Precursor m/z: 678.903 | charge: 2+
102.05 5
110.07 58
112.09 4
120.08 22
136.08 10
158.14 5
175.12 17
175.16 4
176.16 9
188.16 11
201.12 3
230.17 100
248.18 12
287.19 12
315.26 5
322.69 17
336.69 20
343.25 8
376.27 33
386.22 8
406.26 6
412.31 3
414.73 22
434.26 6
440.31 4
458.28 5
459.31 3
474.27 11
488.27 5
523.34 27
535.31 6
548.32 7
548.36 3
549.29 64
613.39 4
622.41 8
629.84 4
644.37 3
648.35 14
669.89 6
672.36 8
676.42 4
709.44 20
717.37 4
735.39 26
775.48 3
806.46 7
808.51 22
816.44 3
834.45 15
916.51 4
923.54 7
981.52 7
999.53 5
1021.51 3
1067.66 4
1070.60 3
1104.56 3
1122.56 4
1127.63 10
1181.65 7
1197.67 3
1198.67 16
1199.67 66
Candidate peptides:
  [TMT6plex]-GFDVSVFK[TMT6plex] (prob. 99%)
Calculated monoisotopic mass: 1355.7855 Da
Matched intensity: 50%
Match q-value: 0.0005
Neutral mass: 1355.791 Da
Peaks accounted for: 230.17 (whole tag); 549.29 (b3); 376.27 (y1); 523.34 (y2); 735.39 (b5); 808.51 (y5); 120.08 (Imm-F); 709.44 (y4); 834.45 (b6); 648.35 (b4); 287.19 (b1); 622.41 (y3); 981.52 (b7); 806.46 (a6); 923.54 (y6); 406.26 (a2); 434.26 (b2); 669.89 (parent-H2O^2+); 717.37 (b5-H2O); 816.44 (b6-H2O); 1070.60 (y7)

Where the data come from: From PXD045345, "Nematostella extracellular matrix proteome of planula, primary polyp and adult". Taxon: Nematostella vectensis. Experimental condition: material: decellularized mesoglea (extracellular matrix). For digestion, trypsin was used. The instrument was Q Exactive.